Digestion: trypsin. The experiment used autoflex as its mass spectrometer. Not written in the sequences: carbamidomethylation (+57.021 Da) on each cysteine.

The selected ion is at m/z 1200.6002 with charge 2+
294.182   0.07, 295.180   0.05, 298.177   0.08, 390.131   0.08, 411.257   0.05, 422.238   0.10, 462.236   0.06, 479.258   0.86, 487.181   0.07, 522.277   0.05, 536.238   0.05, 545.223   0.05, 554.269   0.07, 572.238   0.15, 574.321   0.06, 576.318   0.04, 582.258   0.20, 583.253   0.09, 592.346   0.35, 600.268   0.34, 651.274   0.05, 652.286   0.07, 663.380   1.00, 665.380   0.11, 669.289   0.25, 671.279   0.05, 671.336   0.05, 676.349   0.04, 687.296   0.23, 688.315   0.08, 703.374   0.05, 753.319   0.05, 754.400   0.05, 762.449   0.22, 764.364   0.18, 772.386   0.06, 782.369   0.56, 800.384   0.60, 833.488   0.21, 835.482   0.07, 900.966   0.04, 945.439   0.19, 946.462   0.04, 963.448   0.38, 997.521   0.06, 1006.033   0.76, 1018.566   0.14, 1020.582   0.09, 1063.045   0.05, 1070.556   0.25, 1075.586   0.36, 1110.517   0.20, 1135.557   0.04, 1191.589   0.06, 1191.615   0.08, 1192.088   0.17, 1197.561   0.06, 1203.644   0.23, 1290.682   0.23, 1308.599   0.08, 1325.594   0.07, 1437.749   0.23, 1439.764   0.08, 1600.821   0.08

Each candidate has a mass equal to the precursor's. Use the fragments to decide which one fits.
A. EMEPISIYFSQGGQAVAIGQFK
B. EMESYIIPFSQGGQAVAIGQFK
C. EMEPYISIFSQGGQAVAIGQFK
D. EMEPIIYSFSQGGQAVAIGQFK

Answer: A, EMEPISIYFSQGGQAVAIGQFK. Ion matches (b and y): 24 for A, 20 for B, 20 for C and 22 for D.

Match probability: 99%
Annotated peaks: 663.380 (y6), 479.258 (y4), 1006.033 (y19++), 800.384 (b7), 782.369 (b7-H2O), 963.448 (b8), 1075.586 (y11), 592.346 (y5), 600.268 (b5), 1070.556 (y20++), 669.289 (b6-H2O), 687.296 (b6), 1290.682 (y13), 1203.644 (y12), 1437.749 (y14), 762.449 (y7), 833.488 (y8), 582.258 (b5-H2O), 1110.517 (b9), 945.439 (b8-H2O), 1192.088 (parent-NH3++), 1018.566 (y10), 422.238 (y3), 390.131 (b3), 1600.821 (y15), 298.177 (internal PIS), 294.182 (y2), 487.181 (b4), 1325.594 (b11), 1191.589 (parent-H2O++), 997.521 (y19-NH3++), 772.386 (a7), 462.236 (y4-NH3), 574.321 (internal PISIY), 411.257 (internal PISI), 900.966 (y17++)